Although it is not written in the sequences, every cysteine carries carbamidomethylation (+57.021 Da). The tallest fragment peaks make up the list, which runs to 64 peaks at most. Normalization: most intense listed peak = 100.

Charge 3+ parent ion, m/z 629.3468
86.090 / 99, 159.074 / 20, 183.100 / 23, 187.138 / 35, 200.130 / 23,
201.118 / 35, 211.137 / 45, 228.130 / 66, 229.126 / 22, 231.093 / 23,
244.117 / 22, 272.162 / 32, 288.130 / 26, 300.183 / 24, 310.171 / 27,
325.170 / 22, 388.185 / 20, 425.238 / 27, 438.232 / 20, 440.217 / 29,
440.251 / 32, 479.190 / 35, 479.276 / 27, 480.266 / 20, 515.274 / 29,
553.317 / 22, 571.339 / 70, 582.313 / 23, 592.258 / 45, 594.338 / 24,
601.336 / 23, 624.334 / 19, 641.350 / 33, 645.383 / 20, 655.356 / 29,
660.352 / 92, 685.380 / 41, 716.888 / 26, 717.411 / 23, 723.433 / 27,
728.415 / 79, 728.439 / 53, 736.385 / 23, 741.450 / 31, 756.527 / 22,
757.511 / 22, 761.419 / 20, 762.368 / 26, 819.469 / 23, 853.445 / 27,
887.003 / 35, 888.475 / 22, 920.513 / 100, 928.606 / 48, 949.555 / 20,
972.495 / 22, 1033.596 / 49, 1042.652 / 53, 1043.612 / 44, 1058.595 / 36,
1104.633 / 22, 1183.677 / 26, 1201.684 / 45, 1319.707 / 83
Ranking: {"VSIAQWPALTFTPLVDK": "high"}
Formula: C90H140N20O24; Monoisotopic mass: 1885.0349 Da; Mass error: -8.7 ppm; Bond coverage: 6 of 16; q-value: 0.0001; From protein: Lysine-specific demethylase 3B (KDM3B, Q7LBC6); Observed mass: 1885.019 Da; Order not fixed by the main ion series: V1-W6, F11-T12, P13-K17
Peak annotations: 272.162 SIA internal, 425.238 PLVD internal, 571.339 y5, 601.336 y11++, 655.356 y6-NH3, 685.380 b6, 819.469 y7, 853.445 b8, 920.513 y8, 1033.596 y9, 1104.633 y10, 1183.677 y11-H2O, 1201.684 y11

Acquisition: Sampled organism(s): Homo sapiens. Recorded for this sample: strain: induced pluripotent stem cell line 606A1, passage 46; material: cell lysate. Cleavage enzyme: trypsin. Tandem mass spectra were obtained on TripleTOF 5600.